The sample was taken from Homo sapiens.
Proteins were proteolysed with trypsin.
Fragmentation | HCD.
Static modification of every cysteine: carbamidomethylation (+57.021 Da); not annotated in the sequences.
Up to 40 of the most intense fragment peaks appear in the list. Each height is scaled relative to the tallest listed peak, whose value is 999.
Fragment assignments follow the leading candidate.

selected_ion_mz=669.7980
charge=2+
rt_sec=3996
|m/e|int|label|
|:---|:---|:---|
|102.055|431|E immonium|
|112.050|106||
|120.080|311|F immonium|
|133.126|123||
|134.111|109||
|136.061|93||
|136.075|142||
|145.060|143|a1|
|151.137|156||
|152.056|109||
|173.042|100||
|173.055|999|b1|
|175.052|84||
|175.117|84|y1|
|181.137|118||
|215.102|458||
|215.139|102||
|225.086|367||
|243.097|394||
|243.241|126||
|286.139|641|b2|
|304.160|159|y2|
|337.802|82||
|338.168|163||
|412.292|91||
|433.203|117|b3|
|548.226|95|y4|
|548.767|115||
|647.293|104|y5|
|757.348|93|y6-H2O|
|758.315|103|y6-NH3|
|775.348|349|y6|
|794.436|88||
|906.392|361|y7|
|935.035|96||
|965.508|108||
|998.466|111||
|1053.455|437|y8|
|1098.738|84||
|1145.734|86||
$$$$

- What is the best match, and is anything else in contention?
  [Carbamyl]-EIFMQVEDER (prob. 90%)

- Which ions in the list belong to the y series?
  y1, y2, y4, y5, y6, y7 and y8.

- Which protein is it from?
  Myosin-10 (MYH10, P35580), residues 1853 to 1862.